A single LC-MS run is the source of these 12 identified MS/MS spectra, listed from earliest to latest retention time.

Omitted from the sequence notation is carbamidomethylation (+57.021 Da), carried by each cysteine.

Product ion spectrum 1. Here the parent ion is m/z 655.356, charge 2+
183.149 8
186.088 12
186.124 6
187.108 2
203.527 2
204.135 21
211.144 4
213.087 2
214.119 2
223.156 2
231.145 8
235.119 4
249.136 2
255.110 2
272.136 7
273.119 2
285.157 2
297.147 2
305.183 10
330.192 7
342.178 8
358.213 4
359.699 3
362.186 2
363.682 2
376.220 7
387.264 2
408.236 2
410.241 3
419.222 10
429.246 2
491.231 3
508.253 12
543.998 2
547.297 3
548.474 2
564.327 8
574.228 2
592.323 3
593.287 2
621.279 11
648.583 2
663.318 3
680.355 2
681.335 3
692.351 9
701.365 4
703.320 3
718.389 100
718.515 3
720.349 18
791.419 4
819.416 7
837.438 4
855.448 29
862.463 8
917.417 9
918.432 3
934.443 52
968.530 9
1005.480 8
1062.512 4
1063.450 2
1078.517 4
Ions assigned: y6 718.389; y7 855.448; int. GQ 186.088; y4 508.253; y7-H2O++ 419.222; y8 968.530; a6 564.327; int. PI-CO 183.149; b4 342.178; y2-H2O 272.136; a3 186.124; int. PI 211.144; y6-NH3 701.365; y7-H2O 837.438; int. PIF 358.213; int. HP 235.119; y6++ 359.699; y4-NH3 491.231; b6 592.323; b3 214.119; int. VGQ 285.157; y2-NH3 273.119
Candidate: GVGQIHPIFADR, strong
Likely interfering peptide: RDWYVVDATGK (2+, m/z 655.34): y2 204.135; y3 305.183; y4 376.220; b4 621.279; b5 720.349; b6 819.416; b7 934.443; b8 1005.480

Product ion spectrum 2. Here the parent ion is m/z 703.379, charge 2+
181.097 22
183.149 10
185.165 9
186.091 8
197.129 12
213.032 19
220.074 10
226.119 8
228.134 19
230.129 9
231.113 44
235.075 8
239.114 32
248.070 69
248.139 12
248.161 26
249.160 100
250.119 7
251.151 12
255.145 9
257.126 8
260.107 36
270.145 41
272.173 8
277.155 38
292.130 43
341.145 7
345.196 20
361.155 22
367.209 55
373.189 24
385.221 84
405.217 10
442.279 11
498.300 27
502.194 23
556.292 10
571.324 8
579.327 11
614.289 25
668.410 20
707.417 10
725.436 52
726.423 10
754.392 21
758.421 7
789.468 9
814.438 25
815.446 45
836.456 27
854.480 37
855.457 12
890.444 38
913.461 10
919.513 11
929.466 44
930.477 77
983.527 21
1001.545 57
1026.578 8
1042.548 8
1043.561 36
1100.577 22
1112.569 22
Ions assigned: a2 249.160; y3 385.221; y9 1001.545; y3-H2O 367.209; y7 725.436; int. YQ 292.130; b2 277.155; b8-H2O 890.444; y8 854.480; int. HT 239.114; y8-H2O 836.456; y4 498.300; y2 248.161; y10-NH3 1112.569; y9-H2O 983.527; y6 668.410; int. GGL 228.134; int. LH 251.151; y7-H2O 707.417; b3 405.217; y10-H2O++ 556.292
Candidate: IYQFEGGLLHTK, very strong

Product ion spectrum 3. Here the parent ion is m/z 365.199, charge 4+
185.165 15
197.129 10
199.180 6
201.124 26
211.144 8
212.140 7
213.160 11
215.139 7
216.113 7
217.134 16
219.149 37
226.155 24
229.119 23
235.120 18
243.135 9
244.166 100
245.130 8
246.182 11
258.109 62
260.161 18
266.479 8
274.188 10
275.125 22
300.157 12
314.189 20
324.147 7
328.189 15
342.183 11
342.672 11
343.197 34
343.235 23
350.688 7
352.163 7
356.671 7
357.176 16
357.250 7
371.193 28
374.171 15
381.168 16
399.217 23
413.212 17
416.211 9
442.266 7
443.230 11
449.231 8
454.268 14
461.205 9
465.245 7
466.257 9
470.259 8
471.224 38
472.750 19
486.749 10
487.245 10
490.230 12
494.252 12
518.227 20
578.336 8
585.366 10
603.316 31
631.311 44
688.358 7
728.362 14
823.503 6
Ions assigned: y2 244.166; b5 631.311; a5 603.316; y2-H2O 226.155; b7++ 413.212; b6 728.362; b4 494.252; b8++ 486.749; a4 466.257; y3 357.250
Candidate: LGWHHPPFEIPK, very strong

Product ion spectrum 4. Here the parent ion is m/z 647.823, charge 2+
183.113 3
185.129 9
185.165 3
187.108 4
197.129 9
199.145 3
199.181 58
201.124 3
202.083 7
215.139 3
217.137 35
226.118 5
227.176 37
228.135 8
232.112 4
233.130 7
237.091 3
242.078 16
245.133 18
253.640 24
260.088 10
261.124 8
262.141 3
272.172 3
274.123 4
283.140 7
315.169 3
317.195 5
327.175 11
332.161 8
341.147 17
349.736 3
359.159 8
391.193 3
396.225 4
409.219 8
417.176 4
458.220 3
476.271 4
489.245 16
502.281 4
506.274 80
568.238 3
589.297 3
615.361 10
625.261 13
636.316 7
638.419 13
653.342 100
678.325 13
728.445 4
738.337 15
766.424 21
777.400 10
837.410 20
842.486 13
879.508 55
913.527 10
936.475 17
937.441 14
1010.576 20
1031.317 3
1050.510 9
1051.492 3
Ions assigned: a2 217.137; b2 245.133; y8 937.441; y6 678.325; y7 777.400; y9 1050.510; y4 476.271; y2 262.141
Candidate: IMLCVSDTIDK, strong

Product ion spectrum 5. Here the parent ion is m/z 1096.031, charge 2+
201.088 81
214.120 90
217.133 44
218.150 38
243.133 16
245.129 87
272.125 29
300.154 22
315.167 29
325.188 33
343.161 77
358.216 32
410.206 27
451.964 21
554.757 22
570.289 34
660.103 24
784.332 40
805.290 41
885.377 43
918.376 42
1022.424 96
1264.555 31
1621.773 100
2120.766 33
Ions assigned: y14 1621.773; y9 1022.424; b3 214.120; int. PF 245.129; int. AE 201.088; b4 343.161; int. PF-CO 217.133; y8 885.377; y7 784.332; y2 218.150; b7 570.289; int. VGAP 325.188; y11 1264.555; int. AAE 272.125; y3-H2O 315.167; int. AEV 300.154; int. IE 243.133
Candidate: AAAEVGAPFIEIHTGCYADAK, strong

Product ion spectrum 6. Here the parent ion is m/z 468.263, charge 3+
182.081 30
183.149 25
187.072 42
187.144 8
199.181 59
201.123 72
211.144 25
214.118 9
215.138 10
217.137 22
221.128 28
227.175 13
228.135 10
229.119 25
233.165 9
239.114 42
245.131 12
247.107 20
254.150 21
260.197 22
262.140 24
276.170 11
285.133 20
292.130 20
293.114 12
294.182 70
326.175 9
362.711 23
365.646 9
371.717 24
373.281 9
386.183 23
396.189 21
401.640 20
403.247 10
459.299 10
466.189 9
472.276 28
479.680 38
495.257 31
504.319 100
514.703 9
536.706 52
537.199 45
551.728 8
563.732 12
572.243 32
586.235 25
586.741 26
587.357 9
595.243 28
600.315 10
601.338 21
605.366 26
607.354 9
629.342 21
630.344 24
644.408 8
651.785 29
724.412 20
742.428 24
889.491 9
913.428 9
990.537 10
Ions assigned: y4 504.319; y2 294.182; b2 187.072; y5 605.366; y6 742.428; y6++ 371.717; int. TFH 386.183; y6-H2O++ 362.711; y6-H2O 724.412; y2-H2O 276.170; y8 990.537; y7 889.491; y5-H2O 587.357
Candidate: ADILTFHTPLFK, very strong

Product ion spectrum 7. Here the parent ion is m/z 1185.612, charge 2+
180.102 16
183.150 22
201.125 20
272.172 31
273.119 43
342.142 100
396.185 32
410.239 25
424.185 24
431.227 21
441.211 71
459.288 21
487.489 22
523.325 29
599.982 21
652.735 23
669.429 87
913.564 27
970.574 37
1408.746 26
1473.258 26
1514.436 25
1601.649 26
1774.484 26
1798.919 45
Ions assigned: b4-H2O 342.142; y6 669.429; b5-H2O 441.211; y16 1798.919; b3 273.119; y9 970.574; int. PLAQL 523.325; y8 913.564; y13 1408.746; int. PLAQ 410.239; y4 459.288
Candidate: SGQSVIFNESVDHGPFPLAQLK, strong

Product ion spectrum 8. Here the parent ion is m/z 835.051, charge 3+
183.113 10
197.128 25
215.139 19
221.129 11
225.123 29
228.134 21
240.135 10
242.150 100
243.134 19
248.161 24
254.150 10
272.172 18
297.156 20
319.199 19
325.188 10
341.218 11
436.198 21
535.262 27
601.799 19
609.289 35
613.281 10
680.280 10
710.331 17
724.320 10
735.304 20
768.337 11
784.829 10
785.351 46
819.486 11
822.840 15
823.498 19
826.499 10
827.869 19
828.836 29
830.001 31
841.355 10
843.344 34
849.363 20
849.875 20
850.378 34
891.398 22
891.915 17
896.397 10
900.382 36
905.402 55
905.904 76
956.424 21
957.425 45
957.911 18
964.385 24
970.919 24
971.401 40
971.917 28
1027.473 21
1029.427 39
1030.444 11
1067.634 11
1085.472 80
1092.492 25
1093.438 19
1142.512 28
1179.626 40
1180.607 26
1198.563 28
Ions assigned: b9 1085.472; y8-CH4SO 1029.427; y7-CH4SO 900.382; b7 843.344; b10 1198.563; y9-CH4SO 1142.512; y4-CH4SO 535.262; y7 964.385; b8 956.424; y3 436.198; y6 849.363; y8 1093.438; b6 680.280
Candidate: GLHPDCYIELVIEDSYYNM[Oxidation]R, strong

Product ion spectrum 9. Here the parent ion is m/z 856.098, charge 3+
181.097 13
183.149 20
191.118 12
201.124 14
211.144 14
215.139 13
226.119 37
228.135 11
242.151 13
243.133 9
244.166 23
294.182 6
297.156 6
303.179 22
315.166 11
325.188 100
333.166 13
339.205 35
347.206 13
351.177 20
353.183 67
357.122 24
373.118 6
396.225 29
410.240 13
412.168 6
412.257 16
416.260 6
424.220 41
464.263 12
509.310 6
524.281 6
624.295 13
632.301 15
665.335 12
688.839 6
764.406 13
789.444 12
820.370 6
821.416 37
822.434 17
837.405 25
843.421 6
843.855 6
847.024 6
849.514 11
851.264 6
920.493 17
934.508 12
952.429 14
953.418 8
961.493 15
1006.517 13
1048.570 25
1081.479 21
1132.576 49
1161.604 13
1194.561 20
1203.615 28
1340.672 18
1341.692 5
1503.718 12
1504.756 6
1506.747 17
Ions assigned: a4 325.188; b4 353.183; y11 1132.576; b5 424.220; a5 396.225; y12 1203.615; y3 303.179; y13 1340.672; y9 920.493; int. QVAI 412.257; int. AGI 242.151; y19++ 1006.517; y14 1503.718; int. PQVAI 509.310
Candidate: [Gln->pyro-Glu]-QAGIAMPQVAIYHAPDINAFATGAR, strong

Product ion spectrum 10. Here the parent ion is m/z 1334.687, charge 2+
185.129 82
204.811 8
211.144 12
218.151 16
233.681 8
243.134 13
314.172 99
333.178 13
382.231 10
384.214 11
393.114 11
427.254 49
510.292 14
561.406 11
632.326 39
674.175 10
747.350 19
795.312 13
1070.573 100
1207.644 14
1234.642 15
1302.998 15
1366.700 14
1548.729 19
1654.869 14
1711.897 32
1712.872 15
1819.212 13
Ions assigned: y10 1070.573; b3 314.172; b2 185.129; b4 427.254; y6 632.326; y16 1711.897; y7 747.350; y2 218.151; y15 1654.869; int. PLIDA 510.292; y11 1207.644; y3 333.178; int. IE 243.134; int. PL 211.144
Candidate: AIELLGTMQGGYNIHPLIDALDDAK, strong

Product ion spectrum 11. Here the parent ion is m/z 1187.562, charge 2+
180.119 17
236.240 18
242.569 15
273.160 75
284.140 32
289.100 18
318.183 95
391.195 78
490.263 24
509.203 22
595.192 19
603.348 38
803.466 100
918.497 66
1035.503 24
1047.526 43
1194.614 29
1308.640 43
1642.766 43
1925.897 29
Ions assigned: y7 803.466; b3 318.183; y3 391.195; y8 918.497; y14 1642.766; y9 1047.526; y11 1308.640; y5 603.348; int. PW 284.140; y16 1925.897; y10 1194.614; y4 490.263
Candidate: VAFMPWNGYNFEDSILVSER, very strong

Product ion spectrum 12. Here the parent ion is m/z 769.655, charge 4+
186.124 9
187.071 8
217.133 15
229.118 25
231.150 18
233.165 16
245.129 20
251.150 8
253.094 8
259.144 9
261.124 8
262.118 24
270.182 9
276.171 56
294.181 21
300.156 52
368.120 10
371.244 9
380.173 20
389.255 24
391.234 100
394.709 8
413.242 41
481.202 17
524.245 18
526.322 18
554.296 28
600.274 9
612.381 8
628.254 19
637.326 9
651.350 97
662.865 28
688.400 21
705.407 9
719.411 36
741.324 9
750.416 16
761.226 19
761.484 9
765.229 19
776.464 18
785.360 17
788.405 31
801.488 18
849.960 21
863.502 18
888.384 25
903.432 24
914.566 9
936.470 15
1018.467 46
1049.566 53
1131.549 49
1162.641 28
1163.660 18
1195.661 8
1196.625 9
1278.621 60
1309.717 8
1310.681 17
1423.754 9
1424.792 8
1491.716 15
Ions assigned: y3 391.234; y5 651.350; y10 1278.621; b2 276.171; int. LDA 300.156; y9 1131.549; y8 1018.467; int. LDAL 413.242; b13++ 719.411; y6 788.405; b12++ 662.865; y4 554.296; int. LD 229.118; int. FN 262.118; y7 903.432; b3 389.255; y2 294.181; b15++ 849.960; b6 688.400; int. PF 245.129; b9++ 526.322; b7 801.488; int. LDDH 481.202; y12 1491.716; int. PF-CO 217.133; int. DDH 368.120; b3-H2O++ 186.124; b8 914.566; b3-H2O 371.244; b2-NH3 259.144; b11 1195.661; int. PY 261.124; y6++ 394.709; int. DH 253.094; int. DA 187.071; int. IH 251.150
Candidate: FKLDALLIHSGELFNVFLDDHPYPFK, very strong

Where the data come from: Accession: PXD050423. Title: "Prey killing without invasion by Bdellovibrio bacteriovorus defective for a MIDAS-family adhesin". Conditions of this sample: organism: Escherichia coli prey with Bdellovibrio bacteriovorus predator; strain: B. bacteriovorus HD100 Δbd0875 on E. coli S17-1; material: empty bdelloplasts enriched by Percoll gradient; genotype: predator deletion of bd0875 (MIDAS adhesin). The enzyme used for digestion was trypsin. Setup: Q Exactive, HCD.